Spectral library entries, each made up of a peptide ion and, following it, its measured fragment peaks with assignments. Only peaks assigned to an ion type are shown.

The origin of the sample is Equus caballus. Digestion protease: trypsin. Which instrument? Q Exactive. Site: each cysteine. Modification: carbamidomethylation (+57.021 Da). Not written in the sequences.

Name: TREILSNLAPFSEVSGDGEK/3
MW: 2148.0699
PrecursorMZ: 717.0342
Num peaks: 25
102.056 20 imm(E)
120.081 72 imm(F)
129.103 58 y1-H2O
130.087 21 y1-NH3
147.113 49 y1
199.181 17 internal IL-CO
201.124 18 internal LS
217.134 55 internal PF-CO
227.176 15 internal IL
228.135 17 internal NL
245.129 23 internal PF
333.177 15 y3
461.204 13 internal PFSE
505.227 15 y5
592.258 28 y6
691.329 16 y7
814.443 100 b7
820.364 14 y8
899.531 17 a8
907.402 37 y9
927.527 29 b8
970.569 30 a9
998.566 47 b9
1054.465 22 y10
1151.525 62 y11
Confidence in the match: near certain, 99%